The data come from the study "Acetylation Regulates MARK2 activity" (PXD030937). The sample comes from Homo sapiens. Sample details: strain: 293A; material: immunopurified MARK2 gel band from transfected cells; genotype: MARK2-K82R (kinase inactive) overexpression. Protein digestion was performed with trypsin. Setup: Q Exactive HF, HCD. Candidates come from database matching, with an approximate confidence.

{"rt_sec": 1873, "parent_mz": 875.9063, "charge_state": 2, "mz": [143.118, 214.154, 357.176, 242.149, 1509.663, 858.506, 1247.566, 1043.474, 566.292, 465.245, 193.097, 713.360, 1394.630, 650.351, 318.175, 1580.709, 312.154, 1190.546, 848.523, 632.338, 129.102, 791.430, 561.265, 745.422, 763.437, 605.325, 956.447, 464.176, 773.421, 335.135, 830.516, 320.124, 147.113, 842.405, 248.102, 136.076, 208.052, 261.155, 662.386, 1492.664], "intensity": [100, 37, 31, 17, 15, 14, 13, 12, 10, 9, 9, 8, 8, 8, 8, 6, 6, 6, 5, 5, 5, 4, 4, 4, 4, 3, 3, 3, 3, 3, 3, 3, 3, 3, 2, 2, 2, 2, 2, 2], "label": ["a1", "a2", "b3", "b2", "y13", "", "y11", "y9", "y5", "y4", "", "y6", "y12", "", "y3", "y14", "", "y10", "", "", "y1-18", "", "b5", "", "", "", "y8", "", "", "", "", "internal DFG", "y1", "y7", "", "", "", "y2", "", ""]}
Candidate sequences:
1. (cam)-IADFGFSNEFTFGNK: strong
PTMs: carbamidomethylation on the N-terminus; Elemental formula: C81H111N19O25; Calculated mass: 1749.7999 Da; Precursor error: -1.0 ppm; Share of listed intensity explained: 78%; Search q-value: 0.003; From protein: Serine/threonine-protein kinase MARK2 (MARK2, Q7KZI7); Species: Homo sapiens; Order taken from the database: none